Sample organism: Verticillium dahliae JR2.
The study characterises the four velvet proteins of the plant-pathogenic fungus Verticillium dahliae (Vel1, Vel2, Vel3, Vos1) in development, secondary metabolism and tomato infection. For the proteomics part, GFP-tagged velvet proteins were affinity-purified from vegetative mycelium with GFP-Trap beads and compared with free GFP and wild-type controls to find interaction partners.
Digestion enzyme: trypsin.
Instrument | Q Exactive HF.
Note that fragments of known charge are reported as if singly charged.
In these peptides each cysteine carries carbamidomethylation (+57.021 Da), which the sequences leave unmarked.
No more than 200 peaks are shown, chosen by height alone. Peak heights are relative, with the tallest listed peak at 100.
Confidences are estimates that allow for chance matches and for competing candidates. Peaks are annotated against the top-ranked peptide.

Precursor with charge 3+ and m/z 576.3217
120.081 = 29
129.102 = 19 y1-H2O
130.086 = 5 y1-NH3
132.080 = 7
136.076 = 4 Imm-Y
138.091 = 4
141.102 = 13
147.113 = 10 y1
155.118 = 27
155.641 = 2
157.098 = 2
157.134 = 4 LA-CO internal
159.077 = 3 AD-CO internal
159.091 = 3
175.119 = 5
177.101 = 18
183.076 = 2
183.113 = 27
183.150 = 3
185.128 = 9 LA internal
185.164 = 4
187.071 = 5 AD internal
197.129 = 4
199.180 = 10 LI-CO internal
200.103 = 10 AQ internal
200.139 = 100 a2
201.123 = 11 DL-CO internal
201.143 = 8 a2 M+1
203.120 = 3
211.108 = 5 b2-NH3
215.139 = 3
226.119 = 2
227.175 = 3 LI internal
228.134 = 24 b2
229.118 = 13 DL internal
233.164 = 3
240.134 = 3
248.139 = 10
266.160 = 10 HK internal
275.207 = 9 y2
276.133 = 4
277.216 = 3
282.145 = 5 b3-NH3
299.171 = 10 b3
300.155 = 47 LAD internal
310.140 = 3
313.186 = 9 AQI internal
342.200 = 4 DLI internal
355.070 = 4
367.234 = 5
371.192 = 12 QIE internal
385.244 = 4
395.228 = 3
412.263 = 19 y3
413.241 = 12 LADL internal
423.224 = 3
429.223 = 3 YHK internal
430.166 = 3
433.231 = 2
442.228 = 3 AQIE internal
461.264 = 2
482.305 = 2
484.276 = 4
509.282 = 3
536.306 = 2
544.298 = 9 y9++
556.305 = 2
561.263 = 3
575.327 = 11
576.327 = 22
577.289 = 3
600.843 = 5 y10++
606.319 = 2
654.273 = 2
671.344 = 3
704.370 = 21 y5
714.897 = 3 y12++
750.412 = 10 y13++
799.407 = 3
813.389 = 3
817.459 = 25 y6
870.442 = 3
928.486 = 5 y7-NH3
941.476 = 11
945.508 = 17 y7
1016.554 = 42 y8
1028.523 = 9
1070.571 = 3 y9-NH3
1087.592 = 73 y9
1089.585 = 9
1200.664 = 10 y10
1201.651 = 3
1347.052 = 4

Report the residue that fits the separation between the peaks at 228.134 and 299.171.
Taking the difference yields 71.037, in agreement with alanine (A), residue mass 71.037.

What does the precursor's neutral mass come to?
Neutral mass = 3 × (m/z − 1.00728) = 1725.943 Da.

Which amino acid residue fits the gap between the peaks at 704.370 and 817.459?
Gap 113.089: leucine or isoleucine (L/I), residue mass 113.084.

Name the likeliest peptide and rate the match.
NLADLIAAQIEYHKK
Reliability: 0.99

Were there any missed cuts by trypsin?
The missed-cleavage count is 1, with no cut after K14.

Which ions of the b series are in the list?
b2 and b3.

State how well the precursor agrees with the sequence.
The m/z should be 576.3211 in theory, so the error is +1.1 ppm.